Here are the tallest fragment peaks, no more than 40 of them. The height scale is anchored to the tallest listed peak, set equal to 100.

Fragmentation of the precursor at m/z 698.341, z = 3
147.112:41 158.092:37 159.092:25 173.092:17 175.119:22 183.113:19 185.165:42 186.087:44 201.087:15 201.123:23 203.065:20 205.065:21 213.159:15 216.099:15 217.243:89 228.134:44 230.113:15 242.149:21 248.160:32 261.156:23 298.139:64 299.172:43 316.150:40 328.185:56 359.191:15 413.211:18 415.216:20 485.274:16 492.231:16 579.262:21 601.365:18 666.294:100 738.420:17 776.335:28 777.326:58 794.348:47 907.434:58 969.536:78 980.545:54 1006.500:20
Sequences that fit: {"NALNIGM[Oxidation]VEEVLQSSDETK": "99%"}
Modified residues: oxidation on M7 | Theoretical neutral mass: 2091.9994 Da | Intensity explained: 55% | Backbone bonds with an ion: 11 of 18 | From protein: Ethylmalonyl-CoA decarboxylase (ECHDC1, Q9NTX5) | Protein positions: 222-240 | Species: Homo sapiens | Order not shown by the fragments: N1-A2, I5-E10, D16-E17
Explained peaks: 147.11 -> y1 | 158.09 -> a2 | 185.17 -> internal VL-CO | 186.09 -> b2 | 203.07 -> internal SD | 205.07 -> internal GM[Oxidation] | 213.16 -> internal VL | 216.10 -> internal QS | 228.13 -> internal LN | 242.15 -> internal LQ | 248.16 -> y2 | 299.17 -> b3 | 359.19 -> y3-H2O | 413.21 -> b4 | 492.23 -> y4 | 579.26 -> y5 | 666.29 -> y6 | 776.34 -> y7-H2O | 777.33 -> y7-NH3 | 794.35 -> y7 | 907.43 -> y8 | 1006.50 -> y9

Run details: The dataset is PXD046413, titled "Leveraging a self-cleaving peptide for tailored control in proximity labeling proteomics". Sample organism: Homo sapiens. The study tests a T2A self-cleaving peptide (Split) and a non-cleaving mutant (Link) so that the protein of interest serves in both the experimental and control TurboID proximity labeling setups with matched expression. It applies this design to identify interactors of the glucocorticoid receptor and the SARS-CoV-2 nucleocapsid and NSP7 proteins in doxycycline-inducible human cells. Sample details: material: cells; extract: streptavidin pull-down of biotinylated proteins. Digestion of the proteins employed trypsin. Instrument | Q Exactive HF. Peaks come from MaxQuant's processed lists, in which most multiply charged fragments are given as 1+.